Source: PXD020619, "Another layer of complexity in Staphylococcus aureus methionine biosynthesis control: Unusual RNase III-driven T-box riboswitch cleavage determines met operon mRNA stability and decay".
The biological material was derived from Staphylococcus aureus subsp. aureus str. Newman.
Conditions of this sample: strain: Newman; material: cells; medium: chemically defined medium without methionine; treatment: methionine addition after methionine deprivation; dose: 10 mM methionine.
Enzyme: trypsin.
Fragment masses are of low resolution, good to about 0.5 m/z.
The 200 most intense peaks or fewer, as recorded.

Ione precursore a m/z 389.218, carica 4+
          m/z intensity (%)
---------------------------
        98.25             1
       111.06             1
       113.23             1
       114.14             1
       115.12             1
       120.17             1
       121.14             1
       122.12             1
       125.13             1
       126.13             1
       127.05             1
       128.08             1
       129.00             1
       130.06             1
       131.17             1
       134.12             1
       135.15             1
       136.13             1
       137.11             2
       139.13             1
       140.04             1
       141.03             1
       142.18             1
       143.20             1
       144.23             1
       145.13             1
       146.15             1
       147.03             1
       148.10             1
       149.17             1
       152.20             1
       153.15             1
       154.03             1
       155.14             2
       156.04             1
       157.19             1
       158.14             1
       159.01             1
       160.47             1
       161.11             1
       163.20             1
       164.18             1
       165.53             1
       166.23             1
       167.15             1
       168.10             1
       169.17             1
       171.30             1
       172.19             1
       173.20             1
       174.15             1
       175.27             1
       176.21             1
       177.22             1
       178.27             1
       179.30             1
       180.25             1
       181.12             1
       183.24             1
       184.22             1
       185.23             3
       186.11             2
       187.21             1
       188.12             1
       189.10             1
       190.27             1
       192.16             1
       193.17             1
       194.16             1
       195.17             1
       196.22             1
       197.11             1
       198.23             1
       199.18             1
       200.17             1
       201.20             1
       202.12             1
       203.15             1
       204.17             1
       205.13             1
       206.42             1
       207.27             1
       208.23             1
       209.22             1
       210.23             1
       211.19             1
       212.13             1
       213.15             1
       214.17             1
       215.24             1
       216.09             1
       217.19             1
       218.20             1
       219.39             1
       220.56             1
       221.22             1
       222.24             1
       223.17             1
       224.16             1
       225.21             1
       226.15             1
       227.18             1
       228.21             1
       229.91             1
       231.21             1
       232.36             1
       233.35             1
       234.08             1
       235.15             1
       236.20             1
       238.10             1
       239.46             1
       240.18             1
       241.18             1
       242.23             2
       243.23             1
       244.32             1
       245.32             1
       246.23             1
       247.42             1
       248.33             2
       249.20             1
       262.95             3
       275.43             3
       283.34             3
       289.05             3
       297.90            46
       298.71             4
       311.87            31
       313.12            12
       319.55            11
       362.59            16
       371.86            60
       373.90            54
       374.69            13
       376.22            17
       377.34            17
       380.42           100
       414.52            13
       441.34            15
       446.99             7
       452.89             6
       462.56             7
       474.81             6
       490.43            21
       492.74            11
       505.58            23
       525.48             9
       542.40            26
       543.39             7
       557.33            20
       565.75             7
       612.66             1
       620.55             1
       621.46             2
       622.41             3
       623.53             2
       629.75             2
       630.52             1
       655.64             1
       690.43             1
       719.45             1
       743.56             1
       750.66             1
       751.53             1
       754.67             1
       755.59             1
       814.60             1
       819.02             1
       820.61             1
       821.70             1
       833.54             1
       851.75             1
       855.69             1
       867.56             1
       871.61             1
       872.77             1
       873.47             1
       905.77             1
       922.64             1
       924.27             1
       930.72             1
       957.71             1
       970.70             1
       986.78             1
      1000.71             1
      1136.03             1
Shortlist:
1. IQDK[Label:13C(6)15N(2)]IHQIEQQR[Label:13C(6)15N(4)] (99%)
Molecular formula: C53[13C]12H110N16[15N]6O21
Intensity explained: 22%
Source protein: Bifunctional protein PyrR (pyrR, A6QG99)
Position in protein: 49-60
Species: Staphylococcus aureus
Observed mass: 1552.843 Da
Residues whose order the peaks leave open: I1-I5, H6-I8
Identified fragments:
y1: 185.23
y2: 313.12
y3: 441.34
y7^2: 474.81
b8^2: 492.74
b9^2: 557.33
b10^3: 414.52
b9^3 or b6^2: 371.86